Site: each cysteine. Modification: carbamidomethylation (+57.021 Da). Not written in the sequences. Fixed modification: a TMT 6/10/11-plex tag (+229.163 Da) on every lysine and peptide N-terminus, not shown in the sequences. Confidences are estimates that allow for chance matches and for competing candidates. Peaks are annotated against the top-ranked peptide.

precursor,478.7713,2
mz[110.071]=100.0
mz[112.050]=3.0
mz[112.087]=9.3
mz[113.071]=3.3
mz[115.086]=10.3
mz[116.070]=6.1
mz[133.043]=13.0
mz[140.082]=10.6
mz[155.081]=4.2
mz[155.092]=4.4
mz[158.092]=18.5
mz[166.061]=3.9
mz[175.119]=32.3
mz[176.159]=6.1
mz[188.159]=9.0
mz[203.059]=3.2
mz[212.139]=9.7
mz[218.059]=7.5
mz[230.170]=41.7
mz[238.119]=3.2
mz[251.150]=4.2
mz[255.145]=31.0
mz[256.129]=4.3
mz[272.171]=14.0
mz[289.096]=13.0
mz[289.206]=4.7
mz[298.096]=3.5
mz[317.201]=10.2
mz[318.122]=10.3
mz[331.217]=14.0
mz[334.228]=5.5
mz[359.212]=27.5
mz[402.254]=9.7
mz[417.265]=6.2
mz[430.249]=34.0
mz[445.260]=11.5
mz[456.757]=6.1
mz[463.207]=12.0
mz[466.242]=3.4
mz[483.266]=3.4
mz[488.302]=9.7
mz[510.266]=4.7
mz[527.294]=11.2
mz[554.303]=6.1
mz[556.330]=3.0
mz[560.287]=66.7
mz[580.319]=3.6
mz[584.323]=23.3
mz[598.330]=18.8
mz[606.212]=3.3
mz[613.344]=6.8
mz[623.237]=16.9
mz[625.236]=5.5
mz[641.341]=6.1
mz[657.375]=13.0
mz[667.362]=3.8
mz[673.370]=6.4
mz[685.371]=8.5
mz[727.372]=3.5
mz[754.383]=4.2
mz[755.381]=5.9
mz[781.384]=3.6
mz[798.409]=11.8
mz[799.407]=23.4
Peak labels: 112.09 imm. R-NH3, 158.09 y1-NH3, 175.12 y1, 230.17 whole tag, 238.12 internal PGT-H2O, 255.15 y2-NH3, 256.13 internal PGT, 272.17 y2, 331.22 a1, 359.21 b1, 402.25 a2, 430.25 b2, 510.27 y5-NH3, 556.33 a4, 580.32 y6-H2O, 584.32 b4, 598.33 y6, 657.38 a5, 667.36 b5-H2O, 685.37 b5
Candidate peptides:
- EAPGTPR [99%]
Chemical formula: C38[13C]4H70N11[15N]O13
Explained intensity: 40%
Bond coverage: 5 of 6
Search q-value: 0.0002
Protein match: NHS-like protein 3 (NHSL3, Q9P206)
Residues: 181-187
Organism: Homo sapiens
Observed mass: 955.528 Da
Likely interfering peptide: SQDLHCGACR, 3+, precursor 478.23. Ions: 445.26 b2, 463.21 y4, 560.29 b3, 623.24 y5, 673.37 b4

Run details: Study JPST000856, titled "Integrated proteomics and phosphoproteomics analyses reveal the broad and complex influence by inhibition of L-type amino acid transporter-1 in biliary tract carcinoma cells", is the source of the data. Species: Homo sapiens. Conditions of this sample: strain: KKU-213; material: biliary tract cancer cells; extract: whole proteome. The proteins underwent trypsin digestion. Source instrument: Q Exactive.